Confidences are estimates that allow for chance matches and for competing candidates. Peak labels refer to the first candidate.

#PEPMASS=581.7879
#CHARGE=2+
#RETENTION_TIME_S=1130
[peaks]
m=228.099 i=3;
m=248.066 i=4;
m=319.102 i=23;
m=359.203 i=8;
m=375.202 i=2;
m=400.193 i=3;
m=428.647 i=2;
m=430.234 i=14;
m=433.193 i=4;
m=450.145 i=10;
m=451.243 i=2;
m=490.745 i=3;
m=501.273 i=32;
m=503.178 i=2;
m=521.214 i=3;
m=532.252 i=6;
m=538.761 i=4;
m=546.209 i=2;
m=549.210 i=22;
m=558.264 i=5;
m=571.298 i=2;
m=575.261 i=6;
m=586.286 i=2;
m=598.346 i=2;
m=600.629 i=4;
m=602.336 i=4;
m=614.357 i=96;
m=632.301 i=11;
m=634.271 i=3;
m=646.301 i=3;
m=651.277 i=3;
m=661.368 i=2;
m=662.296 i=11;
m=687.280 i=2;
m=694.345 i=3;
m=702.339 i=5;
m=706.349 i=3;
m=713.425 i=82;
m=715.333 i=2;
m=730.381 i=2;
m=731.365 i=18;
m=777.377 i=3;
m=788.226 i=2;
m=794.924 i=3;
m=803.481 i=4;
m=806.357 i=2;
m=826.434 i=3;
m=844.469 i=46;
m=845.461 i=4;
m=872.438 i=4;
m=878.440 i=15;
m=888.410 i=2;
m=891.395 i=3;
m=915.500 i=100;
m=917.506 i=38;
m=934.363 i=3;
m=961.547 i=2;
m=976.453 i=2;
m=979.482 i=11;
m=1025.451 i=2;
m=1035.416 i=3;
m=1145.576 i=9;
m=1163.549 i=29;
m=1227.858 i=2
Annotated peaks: y3 (359.203); y4 (430.234); y5 (501.273); y6 (614.357); y7 (713.425); y8 (844.469); y9 (915.500); b2 (248.066); b3 (319.102); b4 (450.145); b5 (549.210); b6 (662.296); b9 (891.395); b7-H2O (715.333); a5 (521.214)
Best hit: SC(+57.02)AMVLAASPR
Conf.: almost certain, 99%
Runners-up: none
Molecular formula: C47H83N15O15S2
Precursor mass error: -1.9 ppm
Bond coverage: 8 of 10
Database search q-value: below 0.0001
From protein: tRNA-binding domain-containing protein (PDIGIT_LOCUS1919, A0A9W4XHN4)
Protein positions: 409-419
Organism: Periconia digitata

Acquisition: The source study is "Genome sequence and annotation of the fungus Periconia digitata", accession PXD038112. The sample was prepared from Periconia digitata. Experimental condition: strain: Y3 (CNCM I-4278); material: mycelium. The peptides come from proteins digested with trypsin. MS/MS acquired on timsTOF Pro.